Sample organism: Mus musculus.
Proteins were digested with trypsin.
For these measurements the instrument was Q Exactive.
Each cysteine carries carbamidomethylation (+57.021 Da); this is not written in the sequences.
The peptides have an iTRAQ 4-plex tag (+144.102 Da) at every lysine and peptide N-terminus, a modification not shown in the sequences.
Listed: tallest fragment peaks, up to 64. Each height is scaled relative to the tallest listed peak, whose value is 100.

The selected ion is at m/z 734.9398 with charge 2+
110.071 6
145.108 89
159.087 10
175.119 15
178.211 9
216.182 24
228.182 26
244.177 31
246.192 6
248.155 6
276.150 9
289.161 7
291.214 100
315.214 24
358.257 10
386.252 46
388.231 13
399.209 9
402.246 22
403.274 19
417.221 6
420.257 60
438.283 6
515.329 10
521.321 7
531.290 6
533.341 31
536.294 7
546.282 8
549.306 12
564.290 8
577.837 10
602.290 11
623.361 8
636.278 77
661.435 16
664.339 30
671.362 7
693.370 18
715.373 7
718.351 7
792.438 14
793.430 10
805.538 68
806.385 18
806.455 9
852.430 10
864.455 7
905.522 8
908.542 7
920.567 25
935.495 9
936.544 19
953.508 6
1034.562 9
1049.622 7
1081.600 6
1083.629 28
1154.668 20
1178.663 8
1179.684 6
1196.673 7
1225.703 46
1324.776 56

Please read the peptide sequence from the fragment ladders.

The precursor's neutral mass is 1467.865 Da, given m/z 734.9398 and charge 2+.

We read the y series from the C-terminus, starting from water plus a proton (19.018):
y1 291.214: +272.196 = K(+144.10)
y2 420.257: +129.043 = E
y3 533.341: +113.084 = L/I
y4 805.538: +272.197 = K(+144.10)
y5 920.567: +115.029 = D
y6 1083.629: +163.062 = Y
y7 1154.668: +71.039 = A
y8 1225.703: +71.035 = A
MH+ exceeds the last y ion by 243.17, corresponding to V with the terminal +144.10

From the N-terminus, the b series, with one proton (1.007) as its origin:
b1 244.177: +243.170 = V with the terminal +144.10
b2 315.214: +71.037 = A
b3 386.252: +71.038 = A
b5 664.339: +278.087 = a gap (could be D + Y, or M + M(+15.99), in either order)
b6 936.544: +272.205 = K(+144.10)
b7 1049.622: +113.078 = L/I
b8 1178.663: +129.041 = E
Remainder from the last b ion to MH+ minus water: 272.20 = K(+144.10)

VAAYDKLEK is the matched peptide, and its calculated mass is 1467.866 Da. The mass differences alone cannot distinguish L from I.

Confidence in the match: near certain, 99%
Ions assigned:
291.21 → y1
145.11 → cleaved tag
805.54 → y4
420.26 → y2
1225.70 → y8
386.25 → b3
533.34 → y3
244.18 → b1
664.34 → b5
1083.63 → y6
920.57 → y5
216.18 → a1
315.21 → b2
402.25 → y2-H2O
1154.67 → y7
403.27 → y4^2+
936.54 → b6
388.23 → internal-DK
358.26 → a3
515.33 → y3-H2O
577.84 → y7^2+
1178.66 → b8
1049.62 → b7
908.54 → a6